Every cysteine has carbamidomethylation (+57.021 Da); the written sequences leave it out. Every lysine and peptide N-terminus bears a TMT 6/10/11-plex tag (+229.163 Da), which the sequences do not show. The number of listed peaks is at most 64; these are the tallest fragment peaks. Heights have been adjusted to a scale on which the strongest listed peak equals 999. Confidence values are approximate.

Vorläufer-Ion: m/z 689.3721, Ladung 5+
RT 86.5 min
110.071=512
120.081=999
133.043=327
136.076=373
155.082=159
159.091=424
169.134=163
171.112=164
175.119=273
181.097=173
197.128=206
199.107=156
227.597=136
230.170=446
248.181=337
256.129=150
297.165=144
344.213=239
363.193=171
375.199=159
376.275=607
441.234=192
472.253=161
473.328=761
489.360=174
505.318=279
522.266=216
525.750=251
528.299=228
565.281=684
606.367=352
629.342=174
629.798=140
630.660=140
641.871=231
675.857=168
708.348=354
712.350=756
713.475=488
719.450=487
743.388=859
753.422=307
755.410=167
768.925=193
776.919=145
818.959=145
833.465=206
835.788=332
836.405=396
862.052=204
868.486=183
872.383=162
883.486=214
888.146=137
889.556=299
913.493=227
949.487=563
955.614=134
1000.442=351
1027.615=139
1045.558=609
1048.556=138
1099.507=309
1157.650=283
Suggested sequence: NPSTNLGPTLEPEEVVEHLMHGILTEK
Estimated probability: 0.99
Modified residues: only the fixed ones
Theoretical neutral mass: 3441.8220 Da
Mass error: +0.6 ppm
Intensity explained: 32%
Bond coverage: 13 of 26
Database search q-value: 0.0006
Precursor neutral mass: 3441.824 Da
Residues whose order the peaks leave open: P2-S3, L6-G7, P8-E11, P12-V16, E17-L19, M20-H21, G22-I23
Identified fragments: 110.071 [H immonium]; 230.170 [tag ion]; 256.129 [int(GPT)]; 344.213 [b1]; 376.275 [y1]; 441.234 [int(PTLE)]; 505.318 [y2]; 528.299 [b3]; 606.367 [y3]; 629.342 [b4]; 719.450 [y4]; 743.388 [b5]; 768.925 [y11^2+]; 889.556 [y6]; 913.493 [b7]; 1045.558 [y16^2+]; 1157.650 [y8]

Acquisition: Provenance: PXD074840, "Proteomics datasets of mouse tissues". The sample under study is from Mus musculus. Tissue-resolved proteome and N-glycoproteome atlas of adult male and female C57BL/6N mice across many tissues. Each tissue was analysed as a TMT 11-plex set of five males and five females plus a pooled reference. Tissue lysis in RIPA, acetone precipitation, trypsin digestion, TMT11plex labelling, ZIC-HILIC glycopeptide enrichment; Vanquish Neo nanoLC, Orbitrap Exploris 240, DDA stepped HCD. Experimental condition: strain: C57BL/6N; sex: male and female mixed in TMT set. The digestion used trypsin. Mass spectrometer Orbitrap Exploris 240, fragmentation HCD.